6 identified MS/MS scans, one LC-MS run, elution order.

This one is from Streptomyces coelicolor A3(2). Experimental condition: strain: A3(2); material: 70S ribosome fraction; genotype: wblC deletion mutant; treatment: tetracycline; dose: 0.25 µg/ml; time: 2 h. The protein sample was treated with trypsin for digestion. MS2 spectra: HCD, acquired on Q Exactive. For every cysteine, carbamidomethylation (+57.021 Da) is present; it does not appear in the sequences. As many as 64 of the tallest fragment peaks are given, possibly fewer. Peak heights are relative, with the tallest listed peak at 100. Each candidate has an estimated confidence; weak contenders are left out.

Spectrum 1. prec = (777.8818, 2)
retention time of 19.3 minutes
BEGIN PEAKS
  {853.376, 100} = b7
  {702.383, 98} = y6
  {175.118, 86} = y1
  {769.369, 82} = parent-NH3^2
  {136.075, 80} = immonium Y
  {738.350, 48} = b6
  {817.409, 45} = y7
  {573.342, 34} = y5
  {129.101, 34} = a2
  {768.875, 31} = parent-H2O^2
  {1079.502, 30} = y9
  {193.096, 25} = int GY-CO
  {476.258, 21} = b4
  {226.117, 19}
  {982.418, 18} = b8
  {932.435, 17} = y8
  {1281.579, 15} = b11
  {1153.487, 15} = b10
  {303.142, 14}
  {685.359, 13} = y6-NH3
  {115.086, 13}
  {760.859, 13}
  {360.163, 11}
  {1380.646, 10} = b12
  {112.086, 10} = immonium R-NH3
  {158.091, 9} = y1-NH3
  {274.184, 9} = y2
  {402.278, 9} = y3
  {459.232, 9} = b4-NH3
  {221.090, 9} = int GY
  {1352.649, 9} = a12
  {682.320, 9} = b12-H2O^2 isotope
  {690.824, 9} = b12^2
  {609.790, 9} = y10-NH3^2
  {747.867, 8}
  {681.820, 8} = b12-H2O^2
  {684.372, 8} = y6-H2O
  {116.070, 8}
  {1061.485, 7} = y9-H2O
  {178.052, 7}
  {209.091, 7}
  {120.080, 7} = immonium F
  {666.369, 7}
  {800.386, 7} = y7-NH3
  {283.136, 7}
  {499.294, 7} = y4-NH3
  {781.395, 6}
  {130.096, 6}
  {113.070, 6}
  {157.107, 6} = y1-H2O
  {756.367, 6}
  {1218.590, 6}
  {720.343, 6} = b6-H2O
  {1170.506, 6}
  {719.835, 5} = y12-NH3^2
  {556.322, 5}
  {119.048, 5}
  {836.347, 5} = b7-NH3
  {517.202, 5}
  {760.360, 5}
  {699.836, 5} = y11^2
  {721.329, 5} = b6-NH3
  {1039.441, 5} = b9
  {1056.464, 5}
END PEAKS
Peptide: VGYRFDDEGNKVR
Probability: 0.99
Modifications: none
Molecular formula: C67H103N21O22
Error: -6.2 ppm
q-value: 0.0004
Precursor neutral mass: 1553.749 Da
Residues whose order the peaks leave open: V1-G2, Y3-R4

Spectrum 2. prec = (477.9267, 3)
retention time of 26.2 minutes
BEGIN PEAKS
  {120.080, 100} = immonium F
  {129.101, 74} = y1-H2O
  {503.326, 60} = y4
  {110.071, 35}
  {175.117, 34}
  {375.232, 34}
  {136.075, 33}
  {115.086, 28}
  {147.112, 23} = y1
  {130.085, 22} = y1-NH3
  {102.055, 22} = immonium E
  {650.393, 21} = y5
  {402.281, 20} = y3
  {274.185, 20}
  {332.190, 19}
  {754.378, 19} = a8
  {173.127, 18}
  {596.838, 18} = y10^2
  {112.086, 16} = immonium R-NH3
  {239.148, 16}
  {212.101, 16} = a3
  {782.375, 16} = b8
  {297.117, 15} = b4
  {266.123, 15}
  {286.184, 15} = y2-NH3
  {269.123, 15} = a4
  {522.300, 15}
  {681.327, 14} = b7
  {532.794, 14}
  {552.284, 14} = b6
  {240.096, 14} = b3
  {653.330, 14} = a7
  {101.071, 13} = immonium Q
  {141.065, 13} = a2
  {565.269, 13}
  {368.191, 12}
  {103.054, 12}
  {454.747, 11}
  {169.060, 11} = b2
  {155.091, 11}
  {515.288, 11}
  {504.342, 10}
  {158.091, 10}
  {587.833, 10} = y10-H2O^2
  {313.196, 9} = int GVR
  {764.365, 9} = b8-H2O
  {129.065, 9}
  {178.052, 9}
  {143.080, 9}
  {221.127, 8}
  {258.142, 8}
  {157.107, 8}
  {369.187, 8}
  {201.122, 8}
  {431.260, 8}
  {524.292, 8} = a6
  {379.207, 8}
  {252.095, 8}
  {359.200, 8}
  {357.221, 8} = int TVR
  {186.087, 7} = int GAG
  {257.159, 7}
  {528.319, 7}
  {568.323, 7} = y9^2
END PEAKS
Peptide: [Gln->pyro-Glu]-QGAGVRETFTVRK
Probability: 0.99
Modifications: cyclisation to pyroglutamate on the N-terminus
Molecular formula: C62H102N20O19
Error: -3.3 ppm
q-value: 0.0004
Precursor neutral mass: 1430.758 Da
Residues whose order the peaks leave open: Q1-G2, V5-R6, V11-R12

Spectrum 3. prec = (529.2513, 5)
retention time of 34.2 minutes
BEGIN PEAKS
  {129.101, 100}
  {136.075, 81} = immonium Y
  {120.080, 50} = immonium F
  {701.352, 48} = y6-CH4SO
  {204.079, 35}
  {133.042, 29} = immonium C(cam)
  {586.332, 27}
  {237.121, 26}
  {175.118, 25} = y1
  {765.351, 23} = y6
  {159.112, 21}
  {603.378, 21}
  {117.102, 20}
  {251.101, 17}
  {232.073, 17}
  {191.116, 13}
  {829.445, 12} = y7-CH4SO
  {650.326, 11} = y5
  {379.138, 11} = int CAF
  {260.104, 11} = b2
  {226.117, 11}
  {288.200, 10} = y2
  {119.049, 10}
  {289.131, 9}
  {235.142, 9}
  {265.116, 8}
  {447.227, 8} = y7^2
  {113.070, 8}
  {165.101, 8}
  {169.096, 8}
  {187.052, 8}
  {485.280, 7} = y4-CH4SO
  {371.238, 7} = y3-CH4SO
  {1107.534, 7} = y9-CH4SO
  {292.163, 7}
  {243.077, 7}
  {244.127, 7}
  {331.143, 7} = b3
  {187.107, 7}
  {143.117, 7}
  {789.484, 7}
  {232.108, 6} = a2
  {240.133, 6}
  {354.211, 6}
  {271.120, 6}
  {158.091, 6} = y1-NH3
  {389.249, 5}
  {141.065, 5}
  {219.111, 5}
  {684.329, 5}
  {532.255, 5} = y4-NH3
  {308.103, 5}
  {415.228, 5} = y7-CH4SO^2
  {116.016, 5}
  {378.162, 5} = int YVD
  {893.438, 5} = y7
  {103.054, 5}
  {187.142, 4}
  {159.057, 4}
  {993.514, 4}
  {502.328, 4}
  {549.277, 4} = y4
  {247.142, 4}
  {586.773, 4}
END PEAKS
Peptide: VCAFCKDKVTYVDYKDTNM[Oxidation]LR
Probability: 0.90
Modifications: oxidation on M19
Molecular formula: C114H180N30O36S3
Error: -5.2 ppm
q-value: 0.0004
Precursor neutral mass: 2641.220 Da
Residues whose order the peaks leave open: V1-C2, F4-Y14, N18-M19

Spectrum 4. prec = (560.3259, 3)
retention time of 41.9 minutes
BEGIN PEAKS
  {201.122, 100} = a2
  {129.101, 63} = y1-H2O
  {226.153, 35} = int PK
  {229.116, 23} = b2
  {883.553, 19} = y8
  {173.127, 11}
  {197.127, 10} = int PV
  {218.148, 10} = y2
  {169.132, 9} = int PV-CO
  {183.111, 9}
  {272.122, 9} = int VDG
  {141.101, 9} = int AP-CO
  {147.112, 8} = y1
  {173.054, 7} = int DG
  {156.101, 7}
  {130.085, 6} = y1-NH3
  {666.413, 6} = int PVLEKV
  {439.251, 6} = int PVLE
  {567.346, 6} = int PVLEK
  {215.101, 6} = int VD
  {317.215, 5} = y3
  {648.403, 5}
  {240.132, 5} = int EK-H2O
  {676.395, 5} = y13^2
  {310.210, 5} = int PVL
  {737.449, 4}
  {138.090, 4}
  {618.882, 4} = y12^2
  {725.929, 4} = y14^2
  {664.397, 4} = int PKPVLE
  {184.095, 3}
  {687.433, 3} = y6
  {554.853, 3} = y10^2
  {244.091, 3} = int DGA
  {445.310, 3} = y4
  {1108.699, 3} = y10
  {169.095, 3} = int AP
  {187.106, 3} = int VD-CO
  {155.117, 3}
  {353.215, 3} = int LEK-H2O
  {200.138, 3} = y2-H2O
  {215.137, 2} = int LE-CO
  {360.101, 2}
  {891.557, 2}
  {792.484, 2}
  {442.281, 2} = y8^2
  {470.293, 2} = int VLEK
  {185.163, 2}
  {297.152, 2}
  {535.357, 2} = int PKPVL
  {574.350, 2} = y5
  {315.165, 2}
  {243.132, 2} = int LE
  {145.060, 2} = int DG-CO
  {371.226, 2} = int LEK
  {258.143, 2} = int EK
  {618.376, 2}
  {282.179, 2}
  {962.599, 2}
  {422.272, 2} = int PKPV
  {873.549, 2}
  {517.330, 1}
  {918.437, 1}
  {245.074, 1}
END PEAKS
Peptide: DLVDGAPKPVLEKVAK
Probability: 0.99
Modifications: none
Molecular formula: C76H131N19O23
Error: -6.3 ppm
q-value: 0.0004
Precursor neutral mass: 1677.956 Da
Residues whose order the peaks leave open: D1-L2, G5-A6, P7-K8, P9-V10

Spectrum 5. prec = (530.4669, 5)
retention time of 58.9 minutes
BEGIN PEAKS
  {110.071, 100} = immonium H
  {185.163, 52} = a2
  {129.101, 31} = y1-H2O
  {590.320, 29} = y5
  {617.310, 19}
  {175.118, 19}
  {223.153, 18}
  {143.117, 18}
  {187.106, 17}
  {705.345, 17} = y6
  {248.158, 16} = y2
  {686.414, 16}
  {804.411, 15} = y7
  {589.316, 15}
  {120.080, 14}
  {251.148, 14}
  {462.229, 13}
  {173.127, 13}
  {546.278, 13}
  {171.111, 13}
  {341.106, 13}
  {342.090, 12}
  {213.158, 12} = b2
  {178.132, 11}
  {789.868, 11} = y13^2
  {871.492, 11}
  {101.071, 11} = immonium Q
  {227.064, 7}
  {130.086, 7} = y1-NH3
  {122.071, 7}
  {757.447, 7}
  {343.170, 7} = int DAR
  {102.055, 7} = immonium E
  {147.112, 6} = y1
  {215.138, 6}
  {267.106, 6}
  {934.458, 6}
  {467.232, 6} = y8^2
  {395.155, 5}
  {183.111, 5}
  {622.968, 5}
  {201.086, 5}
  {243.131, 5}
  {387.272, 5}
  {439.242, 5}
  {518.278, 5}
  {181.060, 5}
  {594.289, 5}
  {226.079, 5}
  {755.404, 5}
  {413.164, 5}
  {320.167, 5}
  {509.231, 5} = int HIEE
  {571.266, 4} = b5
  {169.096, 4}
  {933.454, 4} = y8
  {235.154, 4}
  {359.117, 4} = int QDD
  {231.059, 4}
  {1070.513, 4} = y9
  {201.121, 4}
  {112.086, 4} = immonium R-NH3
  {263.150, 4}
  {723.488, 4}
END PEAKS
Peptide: LVQDDVLSSIHIEEHEVDARDTK
Probability: 0.90
Modifications: none
Molecular formula: C112H182N32O42
Error: -4.1 ppm
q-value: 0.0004
Precursor neutral mass: 2647.298 Da
Residues whose order the peaks leave open: L1-V2, Q3-D5, V6-I10, H11-E14, A19-D21

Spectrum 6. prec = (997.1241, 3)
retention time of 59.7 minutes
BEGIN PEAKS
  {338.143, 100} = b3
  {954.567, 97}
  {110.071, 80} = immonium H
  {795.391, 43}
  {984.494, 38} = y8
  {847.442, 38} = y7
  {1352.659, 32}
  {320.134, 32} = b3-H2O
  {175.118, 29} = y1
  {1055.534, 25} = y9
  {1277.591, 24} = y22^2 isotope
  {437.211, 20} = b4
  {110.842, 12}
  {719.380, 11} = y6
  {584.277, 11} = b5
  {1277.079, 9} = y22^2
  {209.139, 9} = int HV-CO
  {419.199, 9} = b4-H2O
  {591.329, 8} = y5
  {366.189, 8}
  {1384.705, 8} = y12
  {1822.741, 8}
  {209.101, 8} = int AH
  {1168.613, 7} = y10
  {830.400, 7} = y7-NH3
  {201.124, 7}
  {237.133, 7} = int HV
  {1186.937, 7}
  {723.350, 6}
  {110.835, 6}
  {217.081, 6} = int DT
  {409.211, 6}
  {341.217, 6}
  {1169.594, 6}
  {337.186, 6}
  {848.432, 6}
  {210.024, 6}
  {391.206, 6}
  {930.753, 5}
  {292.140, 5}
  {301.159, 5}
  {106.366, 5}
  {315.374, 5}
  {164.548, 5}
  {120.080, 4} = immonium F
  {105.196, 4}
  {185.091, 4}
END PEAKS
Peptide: EAHVFCLNDTTSTESELAHQQALMTR
Probability: 0.90
Modifications: only the fixed ones
Molecular formula: C124H197N37O45S2
Error: -6.7 ppm
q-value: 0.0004
Precursor neutral mass: 2988.350 Da
Residues whose order the peaks leave open: E1-H3, C6-E14, S15-E16, A22-T25